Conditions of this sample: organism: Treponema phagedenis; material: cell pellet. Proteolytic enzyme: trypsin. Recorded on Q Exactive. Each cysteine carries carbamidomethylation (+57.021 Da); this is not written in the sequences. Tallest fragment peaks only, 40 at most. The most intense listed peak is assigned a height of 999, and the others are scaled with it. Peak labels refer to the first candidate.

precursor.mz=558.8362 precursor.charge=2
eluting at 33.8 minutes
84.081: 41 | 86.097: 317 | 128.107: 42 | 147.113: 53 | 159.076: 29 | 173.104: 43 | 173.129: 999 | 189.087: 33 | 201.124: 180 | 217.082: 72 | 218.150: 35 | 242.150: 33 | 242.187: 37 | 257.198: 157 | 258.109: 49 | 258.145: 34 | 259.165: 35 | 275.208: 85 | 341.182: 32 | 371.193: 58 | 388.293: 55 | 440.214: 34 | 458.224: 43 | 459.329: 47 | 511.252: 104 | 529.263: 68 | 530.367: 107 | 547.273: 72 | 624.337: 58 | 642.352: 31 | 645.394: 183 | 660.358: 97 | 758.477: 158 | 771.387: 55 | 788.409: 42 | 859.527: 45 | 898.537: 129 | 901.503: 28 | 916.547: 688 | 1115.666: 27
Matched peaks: 173.129 = a2, 916.547 = y9, 86.097 = imm L/I, 645.394 = y6, 201.124 = b2, 758.477 = y7, 257.198 = y2-H2O, 898.537 = y9-H2O, 530.367 = y5, 275.208 = y2, 371.193 = internal IDAA, 388.293 = y3, 147.113 = y1, 258.109 = internal DAA, 459.329 = y4, 859.527 = y8, 84.081 = imm K-NH3, 242.187 = internal LK, 258.145 = b3, 341.182 = b4-H2O, 159.076 = internal GT
Leading candidate: SIGTIDAALKK 99%
PTMs: none; Share of listed intensity explained: 78%; Bonds covered: 9 of 10; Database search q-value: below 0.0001; Protein match: Flagellin (flaB, A0A0B7GSK7); Protein positions: 199-209; Precursor neutral mass: 1115.658 Da
Probably co-isolated: TDIQIAEEAK [z=2] - 217.082 = b2, 218.150 = y2, 458.224 = b4, 547.273 = y5, 660.358 = y6, 771.387 = b7, 901.503 = y8